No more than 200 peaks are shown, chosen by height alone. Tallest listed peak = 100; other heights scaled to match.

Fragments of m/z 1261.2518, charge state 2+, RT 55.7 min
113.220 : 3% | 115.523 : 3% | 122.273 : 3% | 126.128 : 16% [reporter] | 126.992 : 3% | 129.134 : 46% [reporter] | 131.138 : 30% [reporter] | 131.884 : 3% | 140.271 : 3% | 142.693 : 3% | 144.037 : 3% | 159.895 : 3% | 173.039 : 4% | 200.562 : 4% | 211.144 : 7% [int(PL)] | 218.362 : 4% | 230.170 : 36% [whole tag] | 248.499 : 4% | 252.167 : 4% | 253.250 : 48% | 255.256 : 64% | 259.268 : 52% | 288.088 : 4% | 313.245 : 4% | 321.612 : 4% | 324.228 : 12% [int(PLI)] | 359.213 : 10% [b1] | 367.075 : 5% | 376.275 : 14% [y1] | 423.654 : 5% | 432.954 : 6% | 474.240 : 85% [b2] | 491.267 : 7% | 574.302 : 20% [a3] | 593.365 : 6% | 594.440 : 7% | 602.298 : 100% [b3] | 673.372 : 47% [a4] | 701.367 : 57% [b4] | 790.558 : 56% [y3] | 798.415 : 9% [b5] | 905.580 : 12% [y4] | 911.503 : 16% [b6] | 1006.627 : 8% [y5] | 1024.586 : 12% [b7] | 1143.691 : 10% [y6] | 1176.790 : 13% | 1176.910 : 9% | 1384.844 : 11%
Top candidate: [TMT6plex]-EDQVPLIIIQHTDGK[TMT6plex]K[TMT6plex], probability 0.99
Molecular formula: C105[13C]12H196N25[15N]3O32; Calculated monoisotopic mass: 2520.4884 Da; Precursor error: +0.3 ppm; Bonds covered: 12 of 15; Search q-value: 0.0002; Measured neutral mass: 2520.489 Da; Residues the ladder does not order: I8-Q10, G14-K15

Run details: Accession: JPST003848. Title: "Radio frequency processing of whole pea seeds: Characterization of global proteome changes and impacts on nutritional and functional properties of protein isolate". Sample source (organism): Lathyrus oleraceus subsp. oleraceus. Experimental condition: material: seed protein isolate. Digestion of the proteins employed trypsin. Which instrument? Q Exactive.